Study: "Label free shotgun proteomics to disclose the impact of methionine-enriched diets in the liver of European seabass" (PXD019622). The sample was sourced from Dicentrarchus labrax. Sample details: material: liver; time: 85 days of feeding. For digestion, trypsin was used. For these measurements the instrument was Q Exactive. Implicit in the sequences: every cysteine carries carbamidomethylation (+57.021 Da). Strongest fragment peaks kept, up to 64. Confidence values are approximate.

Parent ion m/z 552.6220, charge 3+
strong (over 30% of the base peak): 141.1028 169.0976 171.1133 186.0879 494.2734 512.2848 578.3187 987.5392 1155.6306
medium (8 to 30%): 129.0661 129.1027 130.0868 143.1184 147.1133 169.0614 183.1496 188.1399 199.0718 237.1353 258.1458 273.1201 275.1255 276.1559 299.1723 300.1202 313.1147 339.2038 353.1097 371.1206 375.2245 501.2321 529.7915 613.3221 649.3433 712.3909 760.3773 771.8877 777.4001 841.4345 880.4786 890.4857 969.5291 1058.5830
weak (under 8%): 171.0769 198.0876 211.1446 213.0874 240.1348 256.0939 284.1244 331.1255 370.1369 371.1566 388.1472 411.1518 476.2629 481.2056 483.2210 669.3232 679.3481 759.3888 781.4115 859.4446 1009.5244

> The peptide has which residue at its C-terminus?
Lysine (K).

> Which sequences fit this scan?
1. LGQSDPAPLQHHVEK	0.99

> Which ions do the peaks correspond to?
y1 147.1133, y2 276.1559, y3 375.2245, y4 512.2848, y5 649.3433, y6 777.4001, y7 890.4857, y8 987.5392, y8++ 494.2734, y9 1058.5830, y9++ 529.7915, y10 1155.6306, y10++ 578.3187, y12++ 679.3481, y14++ 771.8877, b2 171.1133, b3 299.1723, b5 501.2321, b7 669.3232, y1-H2O 129.1027, y1-NH3 130.0868, y2-H2O 258.1458, y6-H2O 759.3888, y6-NH3 760.3773, y8-H2O 969.5291, b5-H2O 483.2210, a2 143.1184, int(PA-CO) 141.1028, int(PA) 169.0976, int(PL-CO) 183.1496, int(GQ) 186.0879, int(PL) 211.1446, int(DP) 213.0874, int(HV) 237.1353, int(GQS) 273.1201, int(HH) 275.1255, int(DPA) 284.1244, int(SDP) 300.1202, int(QSD-H2O) 313.1147, int(QSD) 331.1255, int(PLQ) 339.2038, int(SDPA) 371.1566, int(GQSD) 388.1472, int(PLQH) 476.2629, int(PLQHH) 613.3221, int(PLQHHV) 712.3909

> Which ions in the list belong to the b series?
b2, b3, b5 and b7.

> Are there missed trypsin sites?
It has none.